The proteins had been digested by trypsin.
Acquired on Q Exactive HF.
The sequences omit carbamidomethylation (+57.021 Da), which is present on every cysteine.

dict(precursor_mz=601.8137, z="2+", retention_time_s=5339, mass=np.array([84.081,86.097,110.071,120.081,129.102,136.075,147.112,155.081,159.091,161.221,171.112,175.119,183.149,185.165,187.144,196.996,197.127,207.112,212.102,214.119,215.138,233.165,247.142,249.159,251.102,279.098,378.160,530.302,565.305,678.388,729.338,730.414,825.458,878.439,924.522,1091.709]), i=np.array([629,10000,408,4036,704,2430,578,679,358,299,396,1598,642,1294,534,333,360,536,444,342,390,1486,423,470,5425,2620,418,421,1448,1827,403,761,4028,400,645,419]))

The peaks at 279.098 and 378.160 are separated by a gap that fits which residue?
It works out to 99.062, which fits valine (V) (residue mass 99.068).

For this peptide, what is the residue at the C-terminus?
That is arginine (R).

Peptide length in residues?
The peptide has 9 residues.

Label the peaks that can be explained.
{"86.097": "L/I immonium", "120.081": "F immonium", "136.075": "Y immonium", "175.119": "y1", "247.142": "internal-VF", "251.102": "a2", "279.098": "b2", "378.160": "b3", "565.305": "y4", "678.388": "y5", "825.458": "y6", "924.522": "y7"}

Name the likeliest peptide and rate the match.
DYVFLNYLR [secure, 99%]

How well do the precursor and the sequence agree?
Computed m/z 601.8139, giving -0.3 ppm error.

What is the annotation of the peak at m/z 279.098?
For m/z 279.098, the assignment is b2: the first 2 residues (DY), charge 1+.